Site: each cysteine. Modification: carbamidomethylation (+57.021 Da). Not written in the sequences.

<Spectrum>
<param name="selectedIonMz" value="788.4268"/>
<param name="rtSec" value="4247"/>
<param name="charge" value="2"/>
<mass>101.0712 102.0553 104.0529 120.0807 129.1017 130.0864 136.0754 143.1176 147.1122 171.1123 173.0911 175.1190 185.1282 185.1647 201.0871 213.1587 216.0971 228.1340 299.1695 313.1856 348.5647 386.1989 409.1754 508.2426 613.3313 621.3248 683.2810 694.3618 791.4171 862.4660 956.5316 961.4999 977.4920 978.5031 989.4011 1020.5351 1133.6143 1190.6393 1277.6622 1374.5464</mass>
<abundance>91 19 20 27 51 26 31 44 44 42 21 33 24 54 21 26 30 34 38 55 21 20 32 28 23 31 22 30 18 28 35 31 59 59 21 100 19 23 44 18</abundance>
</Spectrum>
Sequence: AVQSGLGTAAVIVM[Oxidation]DK (confidence 99%)
Backbone bonds with an ion: 11 of 15
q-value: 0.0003
Order not shown by the fragments: A1-V2, A9-V11, M14-D15
Labelled peaks: 101.0712 (Q immonium), 104.0529 (M immonium), 129.1017 (y1-H2O), 130.0864 (y1-NH3), 143.1176 (a2), 147.1122 (y1), 171.1123 (b2), 173.0911 (internal-TA), 185.1647 (internal-VI-CO), 213.1587 (internal-VI), 216.0971 (internal-QS), 228.1340 (internal-VQ), 299.1695 (b3), 386.1989 (b4), 409.1754 (y3), 508.2426 (y4), 613.3313 (b7), 621.3248 (y5), 694.3618 (y14-H2O(2+)), 862.4660 (y8), 956.5316 (y10-CH4SO), 1020.5351 (y10), 1133.6143 (y11), 1190.6393 (y12), 1277.6622 (y13)

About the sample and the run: Species of origin: Marchantia polymorpha. Conditions of this sample: run type: fraction series; material: thallus with rhizoids; pooled conditions: Tak-1, Tak-2, Mpfer-1, Mpmri-1; extract: strong cation exchange fractionation; fraction: SCX fraction 6. The proteins were cleaved with trypsin. MS instrument: Q Exactive Plus | fragmentation: HCD.